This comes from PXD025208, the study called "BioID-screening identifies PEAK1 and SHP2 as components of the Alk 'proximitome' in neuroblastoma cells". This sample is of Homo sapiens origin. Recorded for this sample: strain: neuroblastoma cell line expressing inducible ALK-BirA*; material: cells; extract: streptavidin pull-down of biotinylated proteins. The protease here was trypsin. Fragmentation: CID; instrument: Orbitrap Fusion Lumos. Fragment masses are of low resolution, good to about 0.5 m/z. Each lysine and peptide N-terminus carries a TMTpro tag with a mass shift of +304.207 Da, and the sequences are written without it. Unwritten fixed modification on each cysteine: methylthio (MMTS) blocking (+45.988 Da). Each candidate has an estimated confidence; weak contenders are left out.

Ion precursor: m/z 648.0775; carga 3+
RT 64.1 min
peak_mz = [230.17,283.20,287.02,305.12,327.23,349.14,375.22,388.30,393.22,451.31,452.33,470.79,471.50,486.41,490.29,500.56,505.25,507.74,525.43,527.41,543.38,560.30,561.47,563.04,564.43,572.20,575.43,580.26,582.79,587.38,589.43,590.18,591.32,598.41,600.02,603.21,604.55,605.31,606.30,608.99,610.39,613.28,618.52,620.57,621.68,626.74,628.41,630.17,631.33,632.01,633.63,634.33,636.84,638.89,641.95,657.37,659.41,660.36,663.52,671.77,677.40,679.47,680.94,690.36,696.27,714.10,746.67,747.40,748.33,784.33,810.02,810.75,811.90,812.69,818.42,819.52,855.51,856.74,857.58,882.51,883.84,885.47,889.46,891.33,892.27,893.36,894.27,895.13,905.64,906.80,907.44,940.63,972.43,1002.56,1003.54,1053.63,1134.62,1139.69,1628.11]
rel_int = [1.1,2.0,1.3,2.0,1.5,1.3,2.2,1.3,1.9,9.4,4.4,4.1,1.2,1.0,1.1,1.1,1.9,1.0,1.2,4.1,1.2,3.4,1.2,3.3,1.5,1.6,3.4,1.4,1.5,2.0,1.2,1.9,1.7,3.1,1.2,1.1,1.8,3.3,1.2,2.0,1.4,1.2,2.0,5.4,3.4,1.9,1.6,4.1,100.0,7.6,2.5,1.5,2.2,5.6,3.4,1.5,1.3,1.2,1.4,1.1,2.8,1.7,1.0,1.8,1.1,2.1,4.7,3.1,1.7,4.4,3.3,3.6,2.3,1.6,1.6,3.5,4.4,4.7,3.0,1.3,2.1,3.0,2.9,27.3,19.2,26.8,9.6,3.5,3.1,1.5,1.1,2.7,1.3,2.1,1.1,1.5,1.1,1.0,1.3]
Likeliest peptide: AELEAALGKK
Confidence in the match: highly likely, 90%
Modifications: only the fixed ones
Explained intensity: 12%
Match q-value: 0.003
Species: Homo sapiens
Labelled peaks: {"451.31": "y(1)", "470.79": "y(3)²⁺", "527.41": "y(4)²⁺", "563.04": "y(5)²⁺", "598.41": "y(6)²⁺", "618.52": "b(3)", "746.67": "b(9)²⁺", "747.40": "b(4)", "748.33": "b(4) isotope", "784.33": "y(9)²⁺", "889.46": "b(6)", "940.63": "y(3)", "1002.56": "b(7)", "1003.54": "b(7) isotope"}